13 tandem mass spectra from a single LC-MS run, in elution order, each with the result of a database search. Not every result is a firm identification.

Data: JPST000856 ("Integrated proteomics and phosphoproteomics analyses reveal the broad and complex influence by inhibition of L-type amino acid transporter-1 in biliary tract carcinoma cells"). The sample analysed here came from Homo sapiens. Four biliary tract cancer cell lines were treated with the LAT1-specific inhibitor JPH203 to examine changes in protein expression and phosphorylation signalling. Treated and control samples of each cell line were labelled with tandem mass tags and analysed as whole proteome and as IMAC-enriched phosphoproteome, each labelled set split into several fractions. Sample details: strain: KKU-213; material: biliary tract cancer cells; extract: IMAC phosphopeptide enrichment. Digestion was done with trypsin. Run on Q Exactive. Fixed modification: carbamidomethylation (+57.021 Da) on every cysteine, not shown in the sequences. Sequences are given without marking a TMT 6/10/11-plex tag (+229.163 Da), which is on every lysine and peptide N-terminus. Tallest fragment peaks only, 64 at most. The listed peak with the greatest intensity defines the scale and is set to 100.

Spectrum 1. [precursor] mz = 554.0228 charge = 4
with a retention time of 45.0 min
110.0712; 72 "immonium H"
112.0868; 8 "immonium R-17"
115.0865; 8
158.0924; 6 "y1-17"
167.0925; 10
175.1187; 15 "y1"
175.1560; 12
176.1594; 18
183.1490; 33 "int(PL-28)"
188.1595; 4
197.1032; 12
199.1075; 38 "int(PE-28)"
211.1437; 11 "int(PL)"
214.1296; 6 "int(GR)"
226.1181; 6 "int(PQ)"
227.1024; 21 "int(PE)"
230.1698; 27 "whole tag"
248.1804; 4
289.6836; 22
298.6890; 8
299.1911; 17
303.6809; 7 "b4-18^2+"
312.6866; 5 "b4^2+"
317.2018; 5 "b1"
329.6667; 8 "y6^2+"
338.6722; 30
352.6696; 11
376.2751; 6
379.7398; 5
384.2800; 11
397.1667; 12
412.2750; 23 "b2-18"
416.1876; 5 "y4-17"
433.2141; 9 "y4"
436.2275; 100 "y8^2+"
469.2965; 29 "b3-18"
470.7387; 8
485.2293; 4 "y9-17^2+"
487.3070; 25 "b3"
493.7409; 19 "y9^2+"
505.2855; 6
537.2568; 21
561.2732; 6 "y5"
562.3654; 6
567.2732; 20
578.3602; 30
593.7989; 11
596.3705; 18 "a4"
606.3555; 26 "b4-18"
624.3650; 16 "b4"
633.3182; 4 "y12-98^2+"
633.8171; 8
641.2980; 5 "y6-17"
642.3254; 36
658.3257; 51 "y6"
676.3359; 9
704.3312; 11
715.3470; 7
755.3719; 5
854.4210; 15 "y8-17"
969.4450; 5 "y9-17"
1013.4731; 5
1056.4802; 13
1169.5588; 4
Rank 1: SLGHPEPLS(+79.97)N(+0.98)GRPQGNSR
Conf.: fairly confident, 85%
Calculated mass: 2212.0589 Da
Error: +1.4 ppm
Matched intensity: 62%
Taxon: Homo sapiens
Residues whose order the peaks leave open: L2-G3, P5-S9, G11-R12, G15-S17

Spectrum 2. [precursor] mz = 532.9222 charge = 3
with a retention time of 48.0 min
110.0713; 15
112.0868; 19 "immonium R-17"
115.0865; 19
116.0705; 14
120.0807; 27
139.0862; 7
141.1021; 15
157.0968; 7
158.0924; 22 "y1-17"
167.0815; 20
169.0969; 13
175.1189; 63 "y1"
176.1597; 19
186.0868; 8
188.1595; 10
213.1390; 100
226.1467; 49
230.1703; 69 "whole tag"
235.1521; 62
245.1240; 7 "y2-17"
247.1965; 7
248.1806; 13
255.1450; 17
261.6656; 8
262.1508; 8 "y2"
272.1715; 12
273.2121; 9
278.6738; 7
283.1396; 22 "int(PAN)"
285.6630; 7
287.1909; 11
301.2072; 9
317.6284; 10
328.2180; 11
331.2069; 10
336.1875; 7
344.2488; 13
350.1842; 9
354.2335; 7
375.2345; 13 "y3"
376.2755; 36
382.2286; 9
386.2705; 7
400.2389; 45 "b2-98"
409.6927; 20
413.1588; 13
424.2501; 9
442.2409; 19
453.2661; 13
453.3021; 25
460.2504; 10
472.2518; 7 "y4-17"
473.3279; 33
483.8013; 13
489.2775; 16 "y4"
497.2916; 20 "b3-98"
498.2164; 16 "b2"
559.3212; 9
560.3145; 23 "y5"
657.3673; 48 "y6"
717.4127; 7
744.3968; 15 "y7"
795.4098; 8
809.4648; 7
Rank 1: TS(+79.97)PPCSPANLSR with an M+1 precursor
Conf.: fairly confident, 90%
Other contenders: T(+79.97)SPPCSPANLSR with an M+1 precursor [doubtful, 10%]
Positional isomers that this scan does not fully resolve.
Calculated mass: 1594.7377 Da
Matched intensity: 34%
Taxon: Homo sapiens
Residues whose order the peaks leave open: T1-S2, P3-C5

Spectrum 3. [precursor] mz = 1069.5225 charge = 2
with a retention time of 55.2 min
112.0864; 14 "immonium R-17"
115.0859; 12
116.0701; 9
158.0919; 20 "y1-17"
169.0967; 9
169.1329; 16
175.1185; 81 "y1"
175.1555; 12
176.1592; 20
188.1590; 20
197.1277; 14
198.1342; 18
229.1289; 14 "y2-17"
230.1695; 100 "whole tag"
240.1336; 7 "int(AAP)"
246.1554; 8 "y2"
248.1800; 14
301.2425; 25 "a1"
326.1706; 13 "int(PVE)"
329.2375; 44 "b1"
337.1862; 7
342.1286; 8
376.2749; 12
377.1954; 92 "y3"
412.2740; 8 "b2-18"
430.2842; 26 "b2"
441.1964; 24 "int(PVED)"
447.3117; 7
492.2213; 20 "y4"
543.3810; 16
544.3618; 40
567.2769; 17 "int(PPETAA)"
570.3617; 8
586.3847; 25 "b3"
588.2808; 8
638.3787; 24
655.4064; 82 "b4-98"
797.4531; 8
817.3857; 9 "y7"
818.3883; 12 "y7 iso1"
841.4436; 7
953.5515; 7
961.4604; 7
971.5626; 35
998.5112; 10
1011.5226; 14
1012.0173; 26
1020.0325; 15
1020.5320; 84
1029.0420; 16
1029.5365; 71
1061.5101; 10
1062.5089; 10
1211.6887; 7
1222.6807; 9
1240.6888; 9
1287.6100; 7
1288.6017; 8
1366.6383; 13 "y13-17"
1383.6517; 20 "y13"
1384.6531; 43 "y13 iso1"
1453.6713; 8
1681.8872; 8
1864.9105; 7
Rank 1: VTRS(+79.97)PPETAAPVEDMAR with an M+2 precursor
Conf.: confident, 99%
Calculated mass: 2135.0285 Da
Matched intensity: 52%
Residues whose order the peaks leave open: P5-A10, P11-E13

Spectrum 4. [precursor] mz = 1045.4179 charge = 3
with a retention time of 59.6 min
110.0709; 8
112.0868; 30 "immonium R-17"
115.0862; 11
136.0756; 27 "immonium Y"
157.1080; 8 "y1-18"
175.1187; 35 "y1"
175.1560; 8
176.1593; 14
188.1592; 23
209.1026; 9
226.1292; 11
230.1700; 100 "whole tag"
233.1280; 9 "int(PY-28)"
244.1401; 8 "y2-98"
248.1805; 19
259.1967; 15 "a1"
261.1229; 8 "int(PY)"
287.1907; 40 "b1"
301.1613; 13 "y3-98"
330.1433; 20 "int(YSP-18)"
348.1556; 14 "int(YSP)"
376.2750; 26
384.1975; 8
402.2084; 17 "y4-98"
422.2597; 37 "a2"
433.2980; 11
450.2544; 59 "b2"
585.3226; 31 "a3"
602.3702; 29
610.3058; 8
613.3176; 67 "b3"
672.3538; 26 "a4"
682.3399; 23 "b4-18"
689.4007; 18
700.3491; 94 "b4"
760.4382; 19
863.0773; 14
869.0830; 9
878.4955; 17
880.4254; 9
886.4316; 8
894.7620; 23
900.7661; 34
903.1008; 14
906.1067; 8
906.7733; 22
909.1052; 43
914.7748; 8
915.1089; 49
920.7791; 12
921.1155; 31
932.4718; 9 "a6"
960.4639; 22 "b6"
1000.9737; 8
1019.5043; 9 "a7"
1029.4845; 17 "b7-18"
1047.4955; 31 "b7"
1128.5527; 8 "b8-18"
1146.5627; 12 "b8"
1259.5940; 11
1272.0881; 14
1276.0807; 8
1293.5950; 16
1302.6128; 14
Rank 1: GYYSPYSVSGS(+79.97)GS(+79.97)TAGS(+79.97)RTGSRTGS(+79.97)R
Conf.: doubtful, 30%
Other contenders: GYYSPYSVSGS(+79.97)GST(+79.97)AGS(+79.97)RTGSRTGS(+79.97)R [doubtful, 20%]; GYYSPYSVSGS(+79.97)GS(+79.97)T(+79.97)AGSRTGSRTGS(+79.97)R [doubtful, 15%]; GYYSPYSVSGSGS(+79.97)T(+79.97)AGS(+79.97)RTGSRTGS(+79.97)R [doubtful, 15%]
Positional isomers that this scan does not fully resolve.

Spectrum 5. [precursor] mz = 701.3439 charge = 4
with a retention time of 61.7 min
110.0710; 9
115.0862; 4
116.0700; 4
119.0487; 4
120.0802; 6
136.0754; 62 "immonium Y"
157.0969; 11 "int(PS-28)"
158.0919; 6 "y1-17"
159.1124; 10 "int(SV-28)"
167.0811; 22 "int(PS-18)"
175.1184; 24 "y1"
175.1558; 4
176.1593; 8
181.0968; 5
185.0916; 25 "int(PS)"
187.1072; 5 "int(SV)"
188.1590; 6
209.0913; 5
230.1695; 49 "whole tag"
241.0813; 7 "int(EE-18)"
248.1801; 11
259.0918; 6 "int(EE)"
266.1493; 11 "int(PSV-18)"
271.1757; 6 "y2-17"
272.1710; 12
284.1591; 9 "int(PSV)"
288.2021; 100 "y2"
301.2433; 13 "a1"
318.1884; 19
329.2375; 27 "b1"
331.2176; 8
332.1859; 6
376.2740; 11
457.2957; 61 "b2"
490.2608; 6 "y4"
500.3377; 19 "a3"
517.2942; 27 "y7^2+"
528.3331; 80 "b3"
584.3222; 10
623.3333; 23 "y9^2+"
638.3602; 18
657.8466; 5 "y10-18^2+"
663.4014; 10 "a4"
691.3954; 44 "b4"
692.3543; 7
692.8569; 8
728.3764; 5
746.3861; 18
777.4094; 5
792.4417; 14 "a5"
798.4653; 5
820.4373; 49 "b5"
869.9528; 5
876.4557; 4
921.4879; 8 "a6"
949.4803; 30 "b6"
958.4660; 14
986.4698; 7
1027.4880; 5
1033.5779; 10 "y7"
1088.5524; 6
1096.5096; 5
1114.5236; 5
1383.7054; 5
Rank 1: VQAYEEPSVAS(+79.97)SPN(+0.98)GKESDLR
Conf.: fairly confident, 90%
Calculated mass: 2801.3526 Da
Error: -2.2 ppm
Matched intensity: 76%
Taxon: Homo sapiens
Residues whose order the peaks leave open: P7-S12, P13-N14, G15-E17, S18-D19

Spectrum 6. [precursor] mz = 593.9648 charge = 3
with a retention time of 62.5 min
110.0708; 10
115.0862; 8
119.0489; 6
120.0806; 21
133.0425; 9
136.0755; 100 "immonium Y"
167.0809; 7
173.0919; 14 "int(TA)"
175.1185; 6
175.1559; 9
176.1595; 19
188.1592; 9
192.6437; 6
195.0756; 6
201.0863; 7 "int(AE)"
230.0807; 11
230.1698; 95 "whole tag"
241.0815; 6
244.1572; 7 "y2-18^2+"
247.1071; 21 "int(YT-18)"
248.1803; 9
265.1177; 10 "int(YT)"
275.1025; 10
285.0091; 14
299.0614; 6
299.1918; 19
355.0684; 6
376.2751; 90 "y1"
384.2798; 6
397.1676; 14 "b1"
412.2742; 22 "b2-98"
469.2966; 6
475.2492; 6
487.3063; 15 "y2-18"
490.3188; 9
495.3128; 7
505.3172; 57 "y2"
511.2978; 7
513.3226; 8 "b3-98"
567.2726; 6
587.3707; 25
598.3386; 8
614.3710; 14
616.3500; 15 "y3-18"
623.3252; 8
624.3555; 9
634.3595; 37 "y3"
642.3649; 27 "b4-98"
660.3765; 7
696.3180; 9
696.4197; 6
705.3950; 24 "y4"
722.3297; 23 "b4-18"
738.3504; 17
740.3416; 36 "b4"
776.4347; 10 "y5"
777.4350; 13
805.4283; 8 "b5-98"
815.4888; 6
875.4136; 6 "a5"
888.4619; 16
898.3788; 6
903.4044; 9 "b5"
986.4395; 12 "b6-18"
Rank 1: S(+79.97)ITEYTAAEEK
Conf.: confident, 99%
Calculated mass: 1778.8745 Da
Error: -1.1 ppm
Matched intensity: 63%
Taxon: Homo sapiens
Residues whose order the peaks leave open: I2-E4

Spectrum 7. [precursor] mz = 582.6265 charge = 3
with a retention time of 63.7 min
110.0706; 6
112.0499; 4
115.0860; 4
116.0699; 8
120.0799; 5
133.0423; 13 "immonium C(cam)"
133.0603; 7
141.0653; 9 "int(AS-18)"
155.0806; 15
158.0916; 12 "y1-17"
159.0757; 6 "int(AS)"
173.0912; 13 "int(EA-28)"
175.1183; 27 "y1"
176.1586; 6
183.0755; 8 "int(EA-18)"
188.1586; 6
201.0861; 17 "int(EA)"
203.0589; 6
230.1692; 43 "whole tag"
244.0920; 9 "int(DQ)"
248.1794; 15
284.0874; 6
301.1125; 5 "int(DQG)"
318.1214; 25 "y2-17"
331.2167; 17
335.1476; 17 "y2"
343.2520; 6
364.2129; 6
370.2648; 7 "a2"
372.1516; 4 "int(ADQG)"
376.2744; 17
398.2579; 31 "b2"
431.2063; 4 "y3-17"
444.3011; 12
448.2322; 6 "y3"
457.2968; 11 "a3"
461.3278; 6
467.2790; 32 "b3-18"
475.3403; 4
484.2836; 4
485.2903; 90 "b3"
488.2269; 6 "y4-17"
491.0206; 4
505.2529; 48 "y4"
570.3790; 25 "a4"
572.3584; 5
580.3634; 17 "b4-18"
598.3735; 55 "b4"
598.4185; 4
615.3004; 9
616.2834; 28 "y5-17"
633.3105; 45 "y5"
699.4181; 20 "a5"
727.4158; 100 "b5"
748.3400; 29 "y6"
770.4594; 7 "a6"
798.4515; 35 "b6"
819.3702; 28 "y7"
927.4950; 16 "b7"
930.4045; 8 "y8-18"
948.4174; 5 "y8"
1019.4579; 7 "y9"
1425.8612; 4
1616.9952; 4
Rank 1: PASLEAEADQGLCR
Conf.: confident, 99%
Calculated mass: 1744.8617 Da
Error: -2.3 ppm
Matched intensity: 82%
Taxon: Homo sapiens
Residues whose order the peaks leave open: P1-A2

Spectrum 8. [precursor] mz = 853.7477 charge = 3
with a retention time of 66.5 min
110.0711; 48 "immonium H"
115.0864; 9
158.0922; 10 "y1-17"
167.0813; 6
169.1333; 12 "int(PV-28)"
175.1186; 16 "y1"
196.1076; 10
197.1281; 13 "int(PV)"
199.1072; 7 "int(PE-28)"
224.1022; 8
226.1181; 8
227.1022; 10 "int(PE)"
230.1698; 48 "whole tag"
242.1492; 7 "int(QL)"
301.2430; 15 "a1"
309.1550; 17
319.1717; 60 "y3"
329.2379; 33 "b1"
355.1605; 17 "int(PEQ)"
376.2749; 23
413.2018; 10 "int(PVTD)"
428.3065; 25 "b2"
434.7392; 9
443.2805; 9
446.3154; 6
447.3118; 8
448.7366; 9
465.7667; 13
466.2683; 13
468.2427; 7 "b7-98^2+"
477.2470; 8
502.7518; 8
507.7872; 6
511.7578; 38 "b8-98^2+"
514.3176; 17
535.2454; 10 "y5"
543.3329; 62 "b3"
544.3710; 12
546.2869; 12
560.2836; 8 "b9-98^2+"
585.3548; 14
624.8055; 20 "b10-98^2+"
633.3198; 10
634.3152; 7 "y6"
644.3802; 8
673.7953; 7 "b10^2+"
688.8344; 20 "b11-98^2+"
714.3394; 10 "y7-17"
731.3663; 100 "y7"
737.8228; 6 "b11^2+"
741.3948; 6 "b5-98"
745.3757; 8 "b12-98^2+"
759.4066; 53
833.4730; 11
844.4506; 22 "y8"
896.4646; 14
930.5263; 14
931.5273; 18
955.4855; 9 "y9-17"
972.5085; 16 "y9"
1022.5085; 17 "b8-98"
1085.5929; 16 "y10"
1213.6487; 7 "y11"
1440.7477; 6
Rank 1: VVN(+0.98)T(+79.97)DHGSPEQLQIPVTDSGR
Conf.: fairly confident, 90%
Calculated mass: 2558.2217 Da
Error: -0.2 ppm
Matched intensity: 67%
Taxon: Homo sapiens
Residues whose order the peaks leave open: T4-E10, T17-D18, S19-G20

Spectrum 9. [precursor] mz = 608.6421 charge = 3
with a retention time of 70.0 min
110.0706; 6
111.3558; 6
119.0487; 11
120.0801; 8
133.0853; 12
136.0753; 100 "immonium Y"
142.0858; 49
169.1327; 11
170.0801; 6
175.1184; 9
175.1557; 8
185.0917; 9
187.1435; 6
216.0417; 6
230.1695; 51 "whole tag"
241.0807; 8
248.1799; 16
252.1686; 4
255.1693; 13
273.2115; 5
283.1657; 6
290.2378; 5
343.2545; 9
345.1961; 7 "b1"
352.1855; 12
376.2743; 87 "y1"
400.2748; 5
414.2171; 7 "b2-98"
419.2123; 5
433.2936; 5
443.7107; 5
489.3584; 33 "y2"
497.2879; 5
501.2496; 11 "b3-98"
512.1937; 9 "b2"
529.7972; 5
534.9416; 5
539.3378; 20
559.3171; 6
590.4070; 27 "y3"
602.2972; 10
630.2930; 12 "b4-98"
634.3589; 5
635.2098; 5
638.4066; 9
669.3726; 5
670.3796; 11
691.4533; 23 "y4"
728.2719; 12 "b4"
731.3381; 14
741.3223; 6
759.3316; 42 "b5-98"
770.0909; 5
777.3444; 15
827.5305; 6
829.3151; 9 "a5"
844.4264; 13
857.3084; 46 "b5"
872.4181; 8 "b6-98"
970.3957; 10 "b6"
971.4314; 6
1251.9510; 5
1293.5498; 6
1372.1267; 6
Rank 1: DS(+79.97)SEELYTTIK
Conf.: fairly confident, 95%
Other contenders: DSS(+79.97)EELYTTIK [doubtful, 5%]
Positional isomers that this scan does not fully resolve.
Calculated mass: 1822.9007 Da
Error: +2.1 ppm
Matched intensity: 54%
Taxon: Homo sapiens
Residues whose order the peaks leave open: S3-E4

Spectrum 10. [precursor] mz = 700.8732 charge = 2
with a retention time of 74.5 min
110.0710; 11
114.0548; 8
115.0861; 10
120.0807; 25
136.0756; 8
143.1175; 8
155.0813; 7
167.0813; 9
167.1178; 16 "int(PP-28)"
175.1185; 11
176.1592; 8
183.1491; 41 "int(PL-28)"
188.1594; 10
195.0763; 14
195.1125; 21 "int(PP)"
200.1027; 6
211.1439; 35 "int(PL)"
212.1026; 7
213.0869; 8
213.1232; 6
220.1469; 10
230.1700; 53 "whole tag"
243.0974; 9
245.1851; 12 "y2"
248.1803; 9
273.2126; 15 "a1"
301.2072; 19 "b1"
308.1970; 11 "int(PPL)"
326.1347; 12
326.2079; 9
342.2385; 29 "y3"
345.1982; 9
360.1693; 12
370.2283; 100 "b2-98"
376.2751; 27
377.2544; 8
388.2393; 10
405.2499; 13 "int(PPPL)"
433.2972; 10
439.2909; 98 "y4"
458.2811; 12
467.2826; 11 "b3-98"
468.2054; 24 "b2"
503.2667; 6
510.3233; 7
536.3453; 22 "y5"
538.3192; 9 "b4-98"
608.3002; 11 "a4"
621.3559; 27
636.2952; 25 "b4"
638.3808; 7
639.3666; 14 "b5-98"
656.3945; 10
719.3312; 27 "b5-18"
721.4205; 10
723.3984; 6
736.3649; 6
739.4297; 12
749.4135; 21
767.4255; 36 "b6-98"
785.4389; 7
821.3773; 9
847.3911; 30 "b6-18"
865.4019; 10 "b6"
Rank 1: AS(+79.97)PATQPPPLL
Conf.: confident, 99%
Calculated mass: 1399.7315 Da
Error: +0.2 ppm
Matched intensity: 62%
Taxon: Homo sapiens
Residues whose order the peaks leave open: P3-A4, T5-Q6

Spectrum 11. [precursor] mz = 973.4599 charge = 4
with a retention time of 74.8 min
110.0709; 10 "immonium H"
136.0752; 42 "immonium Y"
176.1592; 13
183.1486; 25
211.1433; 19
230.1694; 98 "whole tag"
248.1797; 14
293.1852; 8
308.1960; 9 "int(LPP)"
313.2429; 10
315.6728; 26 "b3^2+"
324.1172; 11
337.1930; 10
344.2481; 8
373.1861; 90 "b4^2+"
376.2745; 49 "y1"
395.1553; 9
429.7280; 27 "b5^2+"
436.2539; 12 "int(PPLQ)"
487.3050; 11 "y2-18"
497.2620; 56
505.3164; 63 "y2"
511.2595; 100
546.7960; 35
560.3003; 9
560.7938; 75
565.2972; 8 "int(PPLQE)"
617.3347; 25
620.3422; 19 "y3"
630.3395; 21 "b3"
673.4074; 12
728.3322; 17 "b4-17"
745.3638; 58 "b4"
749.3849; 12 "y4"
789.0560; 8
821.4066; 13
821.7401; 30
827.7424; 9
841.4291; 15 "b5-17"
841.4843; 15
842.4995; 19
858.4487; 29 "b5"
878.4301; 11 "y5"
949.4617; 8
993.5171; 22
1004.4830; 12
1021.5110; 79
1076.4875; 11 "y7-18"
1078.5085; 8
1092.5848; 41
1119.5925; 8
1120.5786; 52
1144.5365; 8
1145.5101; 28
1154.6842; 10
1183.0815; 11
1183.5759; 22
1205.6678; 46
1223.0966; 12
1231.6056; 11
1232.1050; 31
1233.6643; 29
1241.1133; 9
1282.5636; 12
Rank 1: REN(+0.98)DLY(+79.97)VLPPLQEEEKHS(+79.97)SEEEDEK
Conf.: fairly confident, 90%
Calculated mass: 3889.8156 Da
Error: -1.3 ppm
Matched intensity: 39%
Taxon: Homo sapiens
Residues whose order the peaks leave open: R1-N3, Y6-E20

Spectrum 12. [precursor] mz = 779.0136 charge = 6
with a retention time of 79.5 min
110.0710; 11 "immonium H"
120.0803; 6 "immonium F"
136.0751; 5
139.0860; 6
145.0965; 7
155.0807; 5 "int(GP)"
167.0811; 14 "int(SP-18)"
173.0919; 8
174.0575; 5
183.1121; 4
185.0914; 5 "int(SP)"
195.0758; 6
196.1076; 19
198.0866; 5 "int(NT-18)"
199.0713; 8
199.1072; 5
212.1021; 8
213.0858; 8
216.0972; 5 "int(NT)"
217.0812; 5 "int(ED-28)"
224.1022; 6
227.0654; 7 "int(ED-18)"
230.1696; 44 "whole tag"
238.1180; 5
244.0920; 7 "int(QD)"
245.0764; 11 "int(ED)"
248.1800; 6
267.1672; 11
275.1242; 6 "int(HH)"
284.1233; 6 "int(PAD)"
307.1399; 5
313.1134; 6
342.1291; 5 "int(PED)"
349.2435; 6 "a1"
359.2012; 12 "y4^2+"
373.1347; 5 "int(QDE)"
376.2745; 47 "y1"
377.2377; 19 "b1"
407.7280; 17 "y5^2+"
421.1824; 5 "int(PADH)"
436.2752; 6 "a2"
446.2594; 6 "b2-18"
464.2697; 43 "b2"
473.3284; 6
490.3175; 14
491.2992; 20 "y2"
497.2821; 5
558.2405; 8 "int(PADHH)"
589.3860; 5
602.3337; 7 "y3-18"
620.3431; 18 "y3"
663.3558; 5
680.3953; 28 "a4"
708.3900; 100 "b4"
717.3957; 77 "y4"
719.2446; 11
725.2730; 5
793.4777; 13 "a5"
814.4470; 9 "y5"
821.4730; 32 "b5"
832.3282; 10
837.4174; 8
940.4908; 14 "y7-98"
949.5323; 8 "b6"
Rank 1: FSPFLQT(+79.97)AEDNTQDEVAGAPADHHGPSDEEQGS(+79.97)PPEDK with an M+1 precursor
Conf.: tentative, 55%
Other contenders: FSPFLQTAEDNTQDEVAGAPADHHGPS(+79.97)DEEQGS(+79.97)PPEDK with an M+1 precursor [doubtful, 20%]; FSPFLQTAEDNT(+79.97)QDEVAGAPADHHGPSDEEQGS(+79.97)PPEDK with an M+1 precursor [doubtful, 15%]
Positional isomers that this scan does not fully resolve.
Taxon: Homo sapiens

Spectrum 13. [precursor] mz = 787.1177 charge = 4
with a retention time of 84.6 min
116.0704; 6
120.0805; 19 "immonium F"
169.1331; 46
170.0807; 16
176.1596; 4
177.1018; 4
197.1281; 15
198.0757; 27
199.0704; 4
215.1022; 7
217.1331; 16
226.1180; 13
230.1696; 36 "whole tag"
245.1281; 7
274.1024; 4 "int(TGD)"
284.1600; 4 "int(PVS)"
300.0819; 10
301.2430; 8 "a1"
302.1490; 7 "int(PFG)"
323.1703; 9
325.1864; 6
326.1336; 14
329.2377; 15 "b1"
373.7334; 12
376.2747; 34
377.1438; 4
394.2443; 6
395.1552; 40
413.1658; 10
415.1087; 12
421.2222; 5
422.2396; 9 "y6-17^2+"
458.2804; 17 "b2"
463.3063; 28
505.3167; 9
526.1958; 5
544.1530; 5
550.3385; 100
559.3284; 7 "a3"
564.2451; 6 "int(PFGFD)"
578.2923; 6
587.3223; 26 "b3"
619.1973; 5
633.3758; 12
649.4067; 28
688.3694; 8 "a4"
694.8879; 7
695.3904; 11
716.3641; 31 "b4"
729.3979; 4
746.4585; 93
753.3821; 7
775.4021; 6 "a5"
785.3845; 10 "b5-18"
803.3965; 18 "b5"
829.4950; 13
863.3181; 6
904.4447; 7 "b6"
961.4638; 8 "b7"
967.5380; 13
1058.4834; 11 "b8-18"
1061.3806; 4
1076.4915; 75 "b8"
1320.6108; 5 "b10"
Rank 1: VEEESTGDPFGFDSDDESLPVSSKN
Conf.: fairly confident, 90%
Calculated mass: 3144.4665 Da
Error: -7.9 ppm
Matched intensity: 33%
Taxon: Homo sapiens
Residues whose order the peaks leave open: P9-F10, G11-N25